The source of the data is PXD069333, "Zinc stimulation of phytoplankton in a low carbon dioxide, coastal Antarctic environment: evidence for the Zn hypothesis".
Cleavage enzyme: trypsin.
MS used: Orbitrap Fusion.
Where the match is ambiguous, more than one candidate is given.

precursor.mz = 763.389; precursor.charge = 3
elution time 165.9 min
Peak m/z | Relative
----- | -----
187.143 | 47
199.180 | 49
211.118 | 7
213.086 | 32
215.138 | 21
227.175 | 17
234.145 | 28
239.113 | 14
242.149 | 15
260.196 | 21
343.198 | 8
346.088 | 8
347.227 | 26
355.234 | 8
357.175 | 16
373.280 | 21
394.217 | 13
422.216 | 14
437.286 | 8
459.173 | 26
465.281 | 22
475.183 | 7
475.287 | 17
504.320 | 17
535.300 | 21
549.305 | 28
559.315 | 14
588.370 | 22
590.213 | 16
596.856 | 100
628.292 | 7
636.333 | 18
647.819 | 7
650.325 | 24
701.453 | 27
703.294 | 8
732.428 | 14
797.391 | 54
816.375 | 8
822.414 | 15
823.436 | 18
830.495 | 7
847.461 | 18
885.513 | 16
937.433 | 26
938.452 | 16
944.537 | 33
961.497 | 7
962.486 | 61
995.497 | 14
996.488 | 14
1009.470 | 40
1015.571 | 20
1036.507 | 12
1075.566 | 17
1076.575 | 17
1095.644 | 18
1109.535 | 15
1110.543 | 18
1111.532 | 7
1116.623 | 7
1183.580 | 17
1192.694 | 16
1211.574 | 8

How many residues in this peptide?
It contains 20 residues.

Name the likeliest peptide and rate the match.
1) VANHIDFPDYTANELLQISK	very strong

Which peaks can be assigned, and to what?
y2+ = 234.145, y3+ = 347.227, internal LLQ = 355.234, internal NEL = 357.175, a4+ = 394.217, b4+ = 422.216, internal DFPD = 475.183, y4+ = 475.287, b5+ = 535.300, y5+ = 588.370, b11-H2O++ = 628.292, b6+ = 650.325, y6+ = 701.453, b7+ = 797.391, y7+ = 830.495, y8+ = 944.537, b9+ = 1009.470, y9+ = 1015.571, y10+ = 1116.623

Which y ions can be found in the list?
y2, y3, y4, y5, y6, y7, y8, y9 and y10.

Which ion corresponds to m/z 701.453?
m/z 701.453, ion y6+, the last 6 residues (LLQISK), charge 1+.

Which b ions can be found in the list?
b4, b5, b6, b7 and b9.